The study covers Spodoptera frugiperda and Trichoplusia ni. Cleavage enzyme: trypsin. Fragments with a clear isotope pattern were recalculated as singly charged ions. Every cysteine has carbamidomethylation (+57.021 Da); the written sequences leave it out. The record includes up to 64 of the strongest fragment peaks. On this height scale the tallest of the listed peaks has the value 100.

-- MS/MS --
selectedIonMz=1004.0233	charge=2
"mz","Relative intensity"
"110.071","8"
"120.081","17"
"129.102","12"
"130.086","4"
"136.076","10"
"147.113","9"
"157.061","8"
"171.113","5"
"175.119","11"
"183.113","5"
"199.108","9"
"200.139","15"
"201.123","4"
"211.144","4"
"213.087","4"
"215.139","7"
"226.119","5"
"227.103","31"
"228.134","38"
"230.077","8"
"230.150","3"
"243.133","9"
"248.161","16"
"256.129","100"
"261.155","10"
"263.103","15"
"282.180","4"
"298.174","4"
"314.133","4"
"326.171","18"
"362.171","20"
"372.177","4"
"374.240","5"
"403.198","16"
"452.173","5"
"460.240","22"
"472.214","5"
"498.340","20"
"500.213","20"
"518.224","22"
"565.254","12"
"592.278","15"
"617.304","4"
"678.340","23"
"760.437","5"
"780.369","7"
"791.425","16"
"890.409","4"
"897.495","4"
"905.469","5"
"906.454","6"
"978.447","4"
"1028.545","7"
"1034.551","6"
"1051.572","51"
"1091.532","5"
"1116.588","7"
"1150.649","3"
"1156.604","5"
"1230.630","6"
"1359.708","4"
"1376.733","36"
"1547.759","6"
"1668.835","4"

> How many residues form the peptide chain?
The peptide has 17 residues.

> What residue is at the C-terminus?
Lysine, K.

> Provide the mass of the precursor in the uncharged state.
The neutral mass is 2006.032 Da, from (m/z − 1.00728) × 2.

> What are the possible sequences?
(+27.99)-QVFDLPEVPGHCLLLNK
Match confidence: probable

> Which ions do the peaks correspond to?
110.071 = immonium H | 120.081 = immonium F | 129.102 = y1-H2O | 130.086 = y1-NH3 | 147.113 = y1 | 157.061 = b1 | 199.108 = int PE-CO | 211.144 = int LP | 227.103 = int PE | 228.134 = a2 | 256.129 = b2 | 261.155 = y2 | 263.103 = int FD | 326.171 = int DLP | 362.171 = int VFD | 374.240 = y3 | 403.198 = b3 | 452.173 = int PGHC | 500.213 = b4-H2O | 518.224 = b4 | 565.254 = int PGHCL | 617.304 = int PEVPGH | 678.340 = int PGHCLL | 760.437 = y6 | 897.495 = y7 | 1034.551 = y9-NH3 | 1051.572 = y9 | 1150.649 = y10 | 1359.708 = y12-NH3 | 1376.733 = y12

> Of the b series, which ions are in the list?
b1, b2, b3 and b4.

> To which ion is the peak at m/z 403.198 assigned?
m/z 403.198 is due to b3, that is, the first 3 residues (QVF), charge 1+.